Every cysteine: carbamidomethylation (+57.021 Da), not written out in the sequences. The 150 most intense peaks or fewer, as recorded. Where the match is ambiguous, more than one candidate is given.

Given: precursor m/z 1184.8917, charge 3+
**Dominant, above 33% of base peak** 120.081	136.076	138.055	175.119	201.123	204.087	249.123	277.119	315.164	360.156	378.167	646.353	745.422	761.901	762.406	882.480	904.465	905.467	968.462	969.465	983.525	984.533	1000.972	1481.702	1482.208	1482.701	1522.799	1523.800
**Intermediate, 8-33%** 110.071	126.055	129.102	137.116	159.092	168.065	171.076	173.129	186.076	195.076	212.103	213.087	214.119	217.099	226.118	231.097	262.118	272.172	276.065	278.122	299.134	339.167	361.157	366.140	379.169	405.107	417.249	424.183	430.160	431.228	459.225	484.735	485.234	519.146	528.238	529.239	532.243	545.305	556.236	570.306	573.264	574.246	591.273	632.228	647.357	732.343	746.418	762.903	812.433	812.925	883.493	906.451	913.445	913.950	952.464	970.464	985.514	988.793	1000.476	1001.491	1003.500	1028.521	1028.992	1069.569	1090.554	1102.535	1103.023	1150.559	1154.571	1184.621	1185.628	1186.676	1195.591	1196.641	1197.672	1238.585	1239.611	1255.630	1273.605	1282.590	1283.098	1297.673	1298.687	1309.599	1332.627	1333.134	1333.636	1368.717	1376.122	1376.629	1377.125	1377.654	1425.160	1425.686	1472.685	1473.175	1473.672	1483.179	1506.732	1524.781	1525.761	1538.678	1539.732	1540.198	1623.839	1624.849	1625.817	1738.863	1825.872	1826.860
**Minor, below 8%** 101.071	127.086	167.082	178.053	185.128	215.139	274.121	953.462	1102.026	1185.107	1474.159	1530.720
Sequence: FETVNPNSTSSWFTESDTPQTNVTHVTQLER
Estimated confidence: firm
Chemical formula: C153H230N42O56
Monoisotopic mass: 3551.6441 Da
Intensity explained: 59%
Cleavages seen: 21 of 30
Source protein: Mitogen-activated protein kinase kinase kinase kinase 3 (MAP4K3, Q8IVH8)
Organism: Homo sapiens
Observed mass: 3551.653 Da
Order taken from the database: F1-E2, V4-N5, P6-N7, T9-S10, S11-W12, T14-E15, P19-Q20, N22-V23, L29-E30
Peaks accounted for: y1 = 175.119, y3 = 417.249, y4 = 545.305, y5 = 646.353, y6 = 745.422, y7 = 882.480, y8 = 983.525, y10 = 1196.641, y11 = 1297.673, y13 = 1522.799, y13²⁺ = 761.901, y14 = 1623.839, y14²⁺ = 812.433, y15 = 1738.863, y16 = 1825.872, y16²⁺ = 913.445, y18²⁺ = 1028.521, y19²⁺ = 1102.026, y21²⁺ = 1238.585, y23²⁺ = 1332.627, y24²⁺ = 1376.122, y26²⁺ = 1481.702, b2 = 277.119, b3 = 378.167, b5 = 591.273, y5-NH3²⁺ = 315.164, y16-H2O²⁺ = 904.465, y22-NH3²⁺ = 1273.605, y26-H2O²⁺ = 1472.685, b3-H2O = 360.156, b4-H2O = 459.225, b5-H2O = 573.264, b5-NH3 = 574.246, a2 = 249.123, int. TV-CO = 173.129, int. TV = 201.123, int. NP = 212.103, int. ET-H2O = 213.087, int. VN = 214.119, int. PQ = 226.118, int. ET = 231.097, int. SW = 274.121, int. PNS = 299.134, immonium Q = 101.071, immonium H = 110.071, immonium F = 120.081, immonium W = 159.092, b2 13C = 278.122, b3-H2O 13C = 361.157, b3 13C = 379.169, y5 13C = 647.357, y13²⁺ 13C = 762.406, y13²⁺ 13C2 = 762.903, y16²⁺ 13C = 913.950, y8 13C = 984.533, y11 13C = 1298.687, y23²⁺ 13C = 1333.134, y23²⁺ 13C2 = 1333.636, y24²⁺ 13C = 1376.629, y24²⁺ 13C2 = 1377.125, y26-H2O²⁺ 13C = 1473.175, y26-H2O²⁺ 13C2 = 1473.672, y26²⁺ 13C = 1482.208, y26²⁺ 13C2 = 1482.701, y13 13C = 1523.800, y14 13C = 1624.849, y16 13C = 1826.860

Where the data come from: Origin (species): Homo sapiens. The sample: material: breast tumour tissue (FFPE) spiked with super-SILAC mix. Digestion was done with trypsin. The fragmentation method was HCD.